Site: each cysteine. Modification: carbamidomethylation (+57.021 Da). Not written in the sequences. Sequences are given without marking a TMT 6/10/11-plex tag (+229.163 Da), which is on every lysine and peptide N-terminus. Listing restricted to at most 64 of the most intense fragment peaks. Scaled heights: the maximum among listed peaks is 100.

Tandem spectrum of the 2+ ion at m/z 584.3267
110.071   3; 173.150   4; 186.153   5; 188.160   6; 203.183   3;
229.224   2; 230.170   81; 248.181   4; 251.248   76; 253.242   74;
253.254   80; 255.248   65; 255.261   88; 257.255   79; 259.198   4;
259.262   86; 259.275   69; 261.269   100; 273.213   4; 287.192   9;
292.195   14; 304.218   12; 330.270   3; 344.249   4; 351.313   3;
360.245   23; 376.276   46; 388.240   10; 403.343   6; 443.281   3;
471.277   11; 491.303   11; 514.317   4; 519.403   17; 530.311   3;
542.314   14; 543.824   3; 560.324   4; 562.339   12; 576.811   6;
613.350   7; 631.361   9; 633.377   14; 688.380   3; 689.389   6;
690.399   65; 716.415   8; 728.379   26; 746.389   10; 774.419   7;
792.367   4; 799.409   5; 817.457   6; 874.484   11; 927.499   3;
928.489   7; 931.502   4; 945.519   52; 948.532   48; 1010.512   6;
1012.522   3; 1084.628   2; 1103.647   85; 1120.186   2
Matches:
1) GTM[+15.9949]AADK, 0.90
Molecular formula: C43[13C]8H88N10[15N]2O16S
Error: +1.5 ppm
Explained intensity: 20%
Cleavages seen: 6 of 6
Stretches of unproven order: none
Fragment ions: 230.170 -> intact tag, 259.198 -> a_1, 287.192 -> b_1, 360.245 -> a_2, 376.276 -> y_1, 388.240 -> b_2, 471.277 -> b_3-CH4SO, 491.303 -> y_2, 542.314 -> b_4-CH4SO, 562.339 -> y_3, 613.350 -> b_5-CH4SO, 633.377 -> y_4, 716.415 -> y_5-CH4SO, 728.379 -> b_6-CH4SO, 817.457 -> y_6-CH4SO

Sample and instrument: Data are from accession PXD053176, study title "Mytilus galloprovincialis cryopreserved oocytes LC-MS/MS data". Origin (species): Mytilus galloprovincialis. Digestion enzyme: trypsin. Mass spectrometer used: LTQ Orbitrap Elite.